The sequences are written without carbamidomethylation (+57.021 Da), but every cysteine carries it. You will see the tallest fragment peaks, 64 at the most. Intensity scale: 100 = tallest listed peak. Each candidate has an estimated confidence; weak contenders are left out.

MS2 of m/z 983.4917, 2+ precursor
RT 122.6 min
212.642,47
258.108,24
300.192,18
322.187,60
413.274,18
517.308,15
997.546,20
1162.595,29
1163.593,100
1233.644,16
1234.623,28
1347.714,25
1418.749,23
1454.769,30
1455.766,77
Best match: GEAYQALAPTLWDIDFR (0.90)
Mods: none; Elemental formula: C91H132N22O27; Measured neutral mass: 1964.969 Da
Explained peaks:
212.642,47 <unassigned>
258.108,24 <b3>
300.192,18 <unassigned>
322.187,60 <y2>
413.274,18 <unassigned>
517.308,15 <unassigned>
997.546,20 <unassigned>
1162.595,29 <y9>
1163.593,100 <unassigned>
1233.644,16 <y10>
1234.623,28 <unassigned>
1347.714,25 <unassigned>
1418.749,23 <unassigned>
1454.769,30 <unassigned>
1455.766,77 <unassigned>
Apparently also in the isolation window: LVSLVPFDVPPGLDTGAIR (2+, m/z 983.56): b3 (300.192) | b4 (413.274) | y5 (517.308) | y14 (1454.769)

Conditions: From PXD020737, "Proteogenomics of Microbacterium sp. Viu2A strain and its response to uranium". The sample was taken from Microbacterium sp. Sample conditions: strain: Viu2A. Digestion of the proteins employed trypsin. Measured on Q Exactive HF.